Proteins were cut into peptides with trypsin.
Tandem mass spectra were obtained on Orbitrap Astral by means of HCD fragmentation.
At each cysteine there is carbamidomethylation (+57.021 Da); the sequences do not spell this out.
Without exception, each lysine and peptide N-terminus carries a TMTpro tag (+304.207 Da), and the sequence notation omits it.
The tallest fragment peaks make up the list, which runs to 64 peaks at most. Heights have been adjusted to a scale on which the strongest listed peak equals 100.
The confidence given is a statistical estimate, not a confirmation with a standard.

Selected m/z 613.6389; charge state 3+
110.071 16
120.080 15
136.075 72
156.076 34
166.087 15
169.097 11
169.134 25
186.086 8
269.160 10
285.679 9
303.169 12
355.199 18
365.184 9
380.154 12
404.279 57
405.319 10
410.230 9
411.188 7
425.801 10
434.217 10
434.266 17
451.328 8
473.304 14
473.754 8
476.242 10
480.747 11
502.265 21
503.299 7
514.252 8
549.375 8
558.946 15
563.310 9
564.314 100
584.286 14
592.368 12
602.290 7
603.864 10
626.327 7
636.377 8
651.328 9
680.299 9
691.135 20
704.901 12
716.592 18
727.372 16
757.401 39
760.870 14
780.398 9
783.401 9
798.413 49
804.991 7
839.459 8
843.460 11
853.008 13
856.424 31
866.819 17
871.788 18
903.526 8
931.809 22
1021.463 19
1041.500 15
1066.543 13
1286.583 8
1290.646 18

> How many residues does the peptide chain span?
13 amino acid residues.

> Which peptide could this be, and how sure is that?
VCYEGQPVGEFIH
Conf.: 0.99
Runners-up: none

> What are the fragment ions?
156.076	y1
269.160	y2
602.290	y5
798.413	y7
404.279	b1
564.314	b2
727.372	b3
856.424	b4
1041.500	b6
584.286	y5-H2O
780.398	y7-H2O
186.086	internal GQ
110.071	immonium H
120.080	immonium F
136.075	immonium Y

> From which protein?
Glycerol-3-phosphate dehydrogenase [NAD(+)], cytoplasmic (GPD1, P21695), residues 328 to 340.

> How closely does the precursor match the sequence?
Against the calculated m/z of 613.6404, the error is -2.4 ppm.